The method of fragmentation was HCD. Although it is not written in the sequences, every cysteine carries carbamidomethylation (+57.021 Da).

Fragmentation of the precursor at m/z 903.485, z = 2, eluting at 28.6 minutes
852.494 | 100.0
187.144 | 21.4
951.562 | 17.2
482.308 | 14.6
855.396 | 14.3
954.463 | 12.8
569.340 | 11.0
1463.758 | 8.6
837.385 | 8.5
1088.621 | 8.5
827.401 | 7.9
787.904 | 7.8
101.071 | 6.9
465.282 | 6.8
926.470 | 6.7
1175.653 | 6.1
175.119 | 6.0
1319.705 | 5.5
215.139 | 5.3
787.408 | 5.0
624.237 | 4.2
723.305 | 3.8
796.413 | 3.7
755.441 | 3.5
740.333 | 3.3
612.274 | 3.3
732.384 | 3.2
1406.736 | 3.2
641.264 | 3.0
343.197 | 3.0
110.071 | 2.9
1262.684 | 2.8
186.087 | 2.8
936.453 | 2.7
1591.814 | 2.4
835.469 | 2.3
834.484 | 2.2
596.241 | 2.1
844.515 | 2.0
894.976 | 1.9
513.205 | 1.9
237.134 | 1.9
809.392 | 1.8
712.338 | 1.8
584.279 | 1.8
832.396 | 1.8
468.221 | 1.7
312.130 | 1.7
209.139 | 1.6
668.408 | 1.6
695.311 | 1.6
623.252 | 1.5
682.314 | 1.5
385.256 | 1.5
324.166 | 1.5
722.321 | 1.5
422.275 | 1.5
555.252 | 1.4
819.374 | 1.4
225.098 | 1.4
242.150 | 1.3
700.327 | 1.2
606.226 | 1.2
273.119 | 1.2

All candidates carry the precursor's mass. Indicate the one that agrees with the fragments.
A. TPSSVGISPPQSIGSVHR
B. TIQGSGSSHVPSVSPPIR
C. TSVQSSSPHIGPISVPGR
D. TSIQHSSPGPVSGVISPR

Select B (TIQGSGSSHVPSVSPPIR). How many b and y ions match? 1 for A, 21 for B, 2 for C and 1 for D.

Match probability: 0.99
Assigned peaks:
852.49 y8
187.14 a2
951.56 y9
482.31 y4
855.40 b9
954.46 b10
569.34 y5
1463.76 y15
837.39 b9-H2O
1088.62 y10
827.40 a9
787.90 y16-NH3^2
101.07 Imm-Q
465.28 y4-NH3
926.47 a10
1175.65 y11
175.12 y1
1319.71 y13
215.14 b2
787.41 y16-H2O^2
796.41 y16^2
755.44 y7
732.38 y15^2
1406.74 y14
343.20 b3
110.07 Imm-H
1262.68 y12
186.09 internal QG
936.45 b10-H2O
1591.81 y16
835.47 y8-NH3
834.48 y8-H2O
237.13 internal HV
312.13 internal SSH
209.14 internal HV-CO
668.41 y6
385.26 y3
324.17 internal SHV
225.10 internal SH
242.15 internal IQ
700.33 b8-H2O
273.12 internal QGS